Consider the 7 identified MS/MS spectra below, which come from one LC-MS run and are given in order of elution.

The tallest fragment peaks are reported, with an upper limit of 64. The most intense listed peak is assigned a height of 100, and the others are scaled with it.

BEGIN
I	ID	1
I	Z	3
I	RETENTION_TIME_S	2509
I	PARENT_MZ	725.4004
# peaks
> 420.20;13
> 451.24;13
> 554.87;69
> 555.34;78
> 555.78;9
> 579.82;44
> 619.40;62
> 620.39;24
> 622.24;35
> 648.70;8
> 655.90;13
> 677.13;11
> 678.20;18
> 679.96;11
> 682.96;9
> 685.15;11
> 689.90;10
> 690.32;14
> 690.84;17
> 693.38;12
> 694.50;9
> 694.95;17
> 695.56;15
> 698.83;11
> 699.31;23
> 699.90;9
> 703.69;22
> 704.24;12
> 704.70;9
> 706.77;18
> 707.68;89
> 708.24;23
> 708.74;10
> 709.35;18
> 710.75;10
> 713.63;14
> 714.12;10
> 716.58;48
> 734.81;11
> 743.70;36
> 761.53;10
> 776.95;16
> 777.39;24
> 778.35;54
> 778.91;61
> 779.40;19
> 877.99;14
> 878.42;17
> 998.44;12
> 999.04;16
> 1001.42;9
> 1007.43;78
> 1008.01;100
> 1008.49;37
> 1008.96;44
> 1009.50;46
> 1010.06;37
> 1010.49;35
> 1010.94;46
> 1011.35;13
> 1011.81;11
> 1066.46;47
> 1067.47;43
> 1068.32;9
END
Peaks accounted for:
m/z 451.24: y1
m/z 619.40: y3
m/z 554.87: y5++
m/z 776.95: y11++
m/z 877.99: y13++
m/z 420.20: b1
m/z 622.24: b3
m/z 693.38: b4
m/z 1066.46: b9
m/z 778.35: b11++
m/z 620.39: y3 13C
Proposed peptide: [+304.2071]-DSDAGSGGDGK[+304.2071]PAK[+304.2071] (90%)
Source protein: Solute-binding protein family 5 domain-containing protein (KY5_5282, A0A291QES0)
Species: Streptomyces formicae
Measured neutral mass: 2173.179 Da

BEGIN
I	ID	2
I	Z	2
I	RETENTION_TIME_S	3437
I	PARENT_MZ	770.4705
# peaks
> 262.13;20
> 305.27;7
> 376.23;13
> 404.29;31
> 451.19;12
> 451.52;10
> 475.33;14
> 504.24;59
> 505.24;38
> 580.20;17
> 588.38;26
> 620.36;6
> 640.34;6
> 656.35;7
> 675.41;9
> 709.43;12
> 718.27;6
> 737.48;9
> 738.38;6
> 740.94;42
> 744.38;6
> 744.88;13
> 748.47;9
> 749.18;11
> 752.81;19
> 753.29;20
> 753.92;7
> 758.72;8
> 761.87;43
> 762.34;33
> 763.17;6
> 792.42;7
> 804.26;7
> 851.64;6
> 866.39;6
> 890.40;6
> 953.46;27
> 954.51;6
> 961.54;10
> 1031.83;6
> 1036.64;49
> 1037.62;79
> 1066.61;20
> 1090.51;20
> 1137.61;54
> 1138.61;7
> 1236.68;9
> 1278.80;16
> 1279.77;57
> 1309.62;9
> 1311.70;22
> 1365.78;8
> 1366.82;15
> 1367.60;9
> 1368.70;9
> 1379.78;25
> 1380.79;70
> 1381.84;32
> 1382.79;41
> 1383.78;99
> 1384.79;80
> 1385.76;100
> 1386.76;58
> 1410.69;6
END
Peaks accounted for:
m/z 262.13: y2
m/z 504.24: y4
m/z 737.48: b1
m/z 1036.64: b4
m/z 1278.80: b6
m/z 1365.78: b7
m/z 709.43: a1
m/z 761.87: prec-H2O++
m/z 762.34: prec-NH3++
Proposed peptide: [+304.2071]-K[+304.2071]LADLESR (90%)
Source protein: Large ribosomal subunit protein uL10 (rplJ, A0ABY3WEV8)
Species: Streptomyces formicae
Measured neutral mass: 1538.926 Da

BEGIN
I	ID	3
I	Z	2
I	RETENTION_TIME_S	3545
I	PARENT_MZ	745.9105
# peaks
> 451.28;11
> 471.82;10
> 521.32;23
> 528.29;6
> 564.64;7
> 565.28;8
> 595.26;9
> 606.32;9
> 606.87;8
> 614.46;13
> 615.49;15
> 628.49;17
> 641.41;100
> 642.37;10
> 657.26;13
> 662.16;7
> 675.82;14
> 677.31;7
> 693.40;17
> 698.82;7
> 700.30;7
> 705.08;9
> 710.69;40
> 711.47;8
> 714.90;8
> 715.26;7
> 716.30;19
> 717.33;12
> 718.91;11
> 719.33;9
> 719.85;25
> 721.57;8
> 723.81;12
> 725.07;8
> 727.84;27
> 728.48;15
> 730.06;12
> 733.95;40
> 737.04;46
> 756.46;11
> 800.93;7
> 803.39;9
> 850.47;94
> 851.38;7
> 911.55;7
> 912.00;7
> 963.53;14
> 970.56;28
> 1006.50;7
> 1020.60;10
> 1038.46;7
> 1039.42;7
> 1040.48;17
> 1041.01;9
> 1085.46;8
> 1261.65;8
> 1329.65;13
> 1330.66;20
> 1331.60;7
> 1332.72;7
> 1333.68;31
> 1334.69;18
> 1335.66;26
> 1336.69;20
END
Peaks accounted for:
m/z 528.29: y5
m/z 641.41: y6
m/z 756.46: y7
m/z 970.56: y9
m/z 1085.46: y10
m/z 521.32: b2
m/z 850.47: b5
m/z 963.53: b6
m/z 1020.60: b7
m/z 737.04: prec-H2O++
m/z 642.37: y6 13C
m/z 851.38: b5 13C
Proposed peptide: [+304.2071]-TDTLDLGPQAR (99%)
Source protein: Mycothiol-dependent maleylpyruvate isomerase metal-binding domain-containing protein (KY5_1801c, A0A291Q536)
Species: Streptomyces formicae
Measured neutral mass: 1489.806 Da

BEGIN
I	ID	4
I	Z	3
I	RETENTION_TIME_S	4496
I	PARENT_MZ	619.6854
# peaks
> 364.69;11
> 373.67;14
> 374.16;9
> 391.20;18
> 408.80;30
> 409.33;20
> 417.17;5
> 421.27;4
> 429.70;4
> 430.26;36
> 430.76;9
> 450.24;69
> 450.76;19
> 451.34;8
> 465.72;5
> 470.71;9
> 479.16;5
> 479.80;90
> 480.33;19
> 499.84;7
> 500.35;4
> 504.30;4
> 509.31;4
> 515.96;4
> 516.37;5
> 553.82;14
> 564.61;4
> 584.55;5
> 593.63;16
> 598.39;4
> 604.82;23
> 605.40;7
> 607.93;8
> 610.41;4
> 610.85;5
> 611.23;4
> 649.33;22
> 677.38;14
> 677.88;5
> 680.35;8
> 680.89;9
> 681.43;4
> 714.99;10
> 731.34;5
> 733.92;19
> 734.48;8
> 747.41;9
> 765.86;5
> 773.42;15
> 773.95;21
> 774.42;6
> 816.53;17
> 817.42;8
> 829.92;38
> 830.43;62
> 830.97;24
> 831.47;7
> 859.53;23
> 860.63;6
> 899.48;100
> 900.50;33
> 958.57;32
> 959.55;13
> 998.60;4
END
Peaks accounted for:
m/z 391.20: y3
m/z 504.30: y4
m/z 731.34: y6
m/z 899.48: y8
m/z 450.24: y8++
m/z 998.60: y9
m/z 499.84: y9++
m/z 604.82: y11++
m/z 649.33: b4
m/z 859.53: b6
m/z 430.26: b6++
m/z 958.57: b7
m/z 479.80: b7++
m/z 677.38: b11++
m/z 733.92: b12++
m/z 374.16: y3-NH3
m/z 860.63: b6 13C
m/z 900.50: y8 13C
m/z 959.55: b7 13C
Proposed peptide: [+304.2071]-EGGTPLVPAQVLSER (90%)
Source protein: Threonine synthase (KY5_5473, A0A291QFK9)
Species: Streptomyces formicae
Measured neutral mass: 1856.034 Da

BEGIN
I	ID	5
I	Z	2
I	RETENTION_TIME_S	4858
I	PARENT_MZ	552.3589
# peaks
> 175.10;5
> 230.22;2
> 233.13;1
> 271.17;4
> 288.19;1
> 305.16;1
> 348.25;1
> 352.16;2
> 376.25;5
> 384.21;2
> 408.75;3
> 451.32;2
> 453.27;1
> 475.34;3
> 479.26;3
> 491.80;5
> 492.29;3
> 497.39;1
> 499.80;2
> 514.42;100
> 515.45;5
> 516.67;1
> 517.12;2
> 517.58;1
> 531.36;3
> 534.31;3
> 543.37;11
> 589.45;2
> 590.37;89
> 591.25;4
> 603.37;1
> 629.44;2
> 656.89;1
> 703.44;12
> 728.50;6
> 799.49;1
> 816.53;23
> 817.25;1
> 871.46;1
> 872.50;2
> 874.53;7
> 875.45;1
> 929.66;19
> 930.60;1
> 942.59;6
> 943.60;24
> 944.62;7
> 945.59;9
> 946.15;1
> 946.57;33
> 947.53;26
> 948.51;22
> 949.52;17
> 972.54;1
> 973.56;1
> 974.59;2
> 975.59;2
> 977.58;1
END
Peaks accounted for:
m/z 175.10: y1
m/z 514.42: y4
m/z 629.44: y5
m/z 728.50: y6
m/z 376.25: b1
m/z 475.34: b2
m/z 590.37: b3
m/z 703.44: b4
m/z 816.53: b5
m/z 929.66: b6
m/z 271.17: y2-NH3
m/z 543.37: prec-H2O++
m/z 515.45: y4 13C
m/z 591.25: b3 13C
m/z 930.60: b6 13C
Proposed peptide: [+304.2071]-AVDLLLR (99%)
Source protein: Probable helicase HelY (KY5_1432c, A0A291Q3V7)
Species: Streptomyces formicae
Measured neutral mass: 1102.703 Da

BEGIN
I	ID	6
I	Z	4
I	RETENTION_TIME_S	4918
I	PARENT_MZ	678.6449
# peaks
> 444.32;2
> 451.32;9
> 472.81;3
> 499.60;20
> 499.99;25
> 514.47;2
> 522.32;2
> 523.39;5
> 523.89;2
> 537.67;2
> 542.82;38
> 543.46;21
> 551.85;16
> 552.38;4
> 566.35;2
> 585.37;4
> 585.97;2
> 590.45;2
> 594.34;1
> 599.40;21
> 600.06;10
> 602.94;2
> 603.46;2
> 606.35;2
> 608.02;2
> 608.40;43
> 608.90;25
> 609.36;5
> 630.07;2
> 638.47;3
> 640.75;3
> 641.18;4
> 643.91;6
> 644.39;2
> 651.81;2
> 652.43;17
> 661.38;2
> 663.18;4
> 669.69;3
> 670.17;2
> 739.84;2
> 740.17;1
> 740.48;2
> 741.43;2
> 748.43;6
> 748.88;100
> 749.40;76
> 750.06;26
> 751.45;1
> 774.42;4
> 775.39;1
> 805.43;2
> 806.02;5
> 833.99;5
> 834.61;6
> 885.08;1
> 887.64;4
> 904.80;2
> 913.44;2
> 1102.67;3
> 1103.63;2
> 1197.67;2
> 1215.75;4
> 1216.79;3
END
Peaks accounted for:
m/z 451.32: y1
m/z 522.32: y2
m/z 748.88: y11++
m/z 499.99: y11+++
m/z 805.43: y12++
m/z 833.99: y13++
m/z 774.42: b4
m/z 887.64: b5
m/z 1102.67: b8
m/z 551.85: b8++
m/z 1215.75: b9
m/z 608.40: b9++
m/z 775.39: b4 13C
m/z 1103.63: b8 13C
m/z 1216.79: b9 13C
Proposed peptide: [+304.2071]-QILDIGTGLPTSPNVHEIAK[+304.2071] (90%)
Source protein: SAM-dependent methyltransferase (KY5_7753, A0A291QM27)
Species: Streptomyces formicae
Measured neutral mass: 2710.550 Da

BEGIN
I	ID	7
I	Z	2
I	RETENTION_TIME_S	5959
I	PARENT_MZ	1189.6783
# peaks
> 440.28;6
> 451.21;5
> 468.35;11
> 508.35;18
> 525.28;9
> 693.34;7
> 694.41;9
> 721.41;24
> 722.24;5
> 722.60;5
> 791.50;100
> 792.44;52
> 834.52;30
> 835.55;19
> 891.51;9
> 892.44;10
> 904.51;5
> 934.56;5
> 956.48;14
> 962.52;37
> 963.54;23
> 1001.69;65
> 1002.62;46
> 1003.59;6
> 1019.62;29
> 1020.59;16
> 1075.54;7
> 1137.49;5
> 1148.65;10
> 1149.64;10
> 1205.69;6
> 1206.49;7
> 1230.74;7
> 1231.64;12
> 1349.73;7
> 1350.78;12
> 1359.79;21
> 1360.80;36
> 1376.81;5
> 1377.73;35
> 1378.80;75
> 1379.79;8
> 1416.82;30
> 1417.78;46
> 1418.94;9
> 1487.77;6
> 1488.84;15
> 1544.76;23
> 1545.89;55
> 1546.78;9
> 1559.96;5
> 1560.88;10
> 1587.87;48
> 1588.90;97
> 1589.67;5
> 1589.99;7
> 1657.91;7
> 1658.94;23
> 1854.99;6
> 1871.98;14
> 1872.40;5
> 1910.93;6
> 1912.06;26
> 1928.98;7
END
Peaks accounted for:
m/z 451.21: y1
m/z 508.35: y2
m/z 694.41: y3
m/z 791.50: y4
m/z 904.51: y5
m/z 1001.69: y6
m/z 1148.65: y7
m/z 1205.69: y8
m/z 1359.79: y10
m/z 1416.82: y11
m/z 1487.77: y12
m/z 1544.76: y13
m/z 1657.91: y14
m/z 956.48: y17++
m/z 468.35: b1
m/z 525.28: b2
m/z 721.41: b4
m/z 834.52: b5
m/z 891.51: b6
m/z 962.52: b7
m/z 1019.62: b8
m/z 1230.74: b11
m/z 1377.73: b12
m/z 1587.87: b14
m/z 440.28: a1
m/z 693.34: a4
m/z 934.56: a7
m/z 1349.73: a12
m/z 1559.96: a14
m/z 722.24: b4 13C
m/z 792.44: y4 13C
m/z 835.55: b5 13C
m/z 963.54: b7 13C
m/z 1002.62: y6 13C
m/z 1020.59: b8 13C
Proposed peptide: [+304.2071]-YGPVLGAGPGGFPLPWGK[+304.2071] (99%)
Source protein: Peptidase S45, penicillin amidase (KY5_0653c, A0A291Q1Q8)
Species: Streptomyces formicae
Measured neutral mass: 2377.342 Da

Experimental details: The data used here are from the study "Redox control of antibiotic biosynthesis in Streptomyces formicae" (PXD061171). Sample from Streptomyces formicae. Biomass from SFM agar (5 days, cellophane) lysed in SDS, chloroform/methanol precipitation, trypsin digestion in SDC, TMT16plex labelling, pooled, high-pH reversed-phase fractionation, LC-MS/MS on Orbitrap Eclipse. Experimental condition: material: whole-cell biomass; medium: SFM agar; time: 5 days growth. Protease: trypsin. Fragmentation was carried out by CID, with Orbitrap Eclipse as the instrument. Fragments were measured at unit resolution, so match them within 0.5 m/z.